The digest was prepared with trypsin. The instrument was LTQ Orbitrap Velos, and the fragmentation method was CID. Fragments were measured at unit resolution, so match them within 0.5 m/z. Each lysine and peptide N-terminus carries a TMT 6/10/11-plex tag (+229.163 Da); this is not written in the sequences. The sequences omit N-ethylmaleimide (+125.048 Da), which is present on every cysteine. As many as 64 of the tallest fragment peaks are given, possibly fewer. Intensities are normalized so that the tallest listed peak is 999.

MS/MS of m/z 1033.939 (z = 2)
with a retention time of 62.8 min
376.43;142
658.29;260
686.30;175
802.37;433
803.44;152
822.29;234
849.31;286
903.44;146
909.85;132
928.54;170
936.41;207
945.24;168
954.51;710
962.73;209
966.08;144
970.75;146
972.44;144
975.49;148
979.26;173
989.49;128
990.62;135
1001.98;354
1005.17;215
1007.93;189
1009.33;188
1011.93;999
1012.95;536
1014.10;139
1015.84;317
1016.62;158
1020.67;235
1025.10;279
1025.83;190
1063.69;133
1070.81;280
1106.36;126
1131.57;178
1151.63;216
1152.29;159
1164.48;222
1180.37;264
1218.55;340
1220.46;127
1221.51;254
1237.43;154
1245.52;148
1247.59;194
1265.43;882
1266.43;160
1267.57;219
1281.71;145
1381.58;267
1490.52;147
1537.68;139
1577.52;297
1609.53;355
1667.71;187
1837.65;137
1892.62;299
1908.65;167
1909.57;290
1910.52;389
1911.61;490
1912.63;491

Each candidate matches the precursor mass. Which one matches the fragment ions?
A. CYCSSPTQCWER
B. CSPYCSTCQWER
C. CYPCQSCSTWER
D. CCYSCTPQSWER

D

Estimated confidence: 0.99
Peak assignments: 658.29 a2, 686.30 b2, 802.37 y6, 803.44 y6 13C, 849.31 b3, 903.44 y7, 936.41 b4, 1025.10 p-H2O++, 1131.57 y8, 1164.48 b5, 1218.55 y9, 1237.43 a6, 1265.43 b6, 1266.43 b6 13C, 1381.58 y10, 1490.52 b8, 1577.52 b9, 1609.53 y11, 1892.62 b11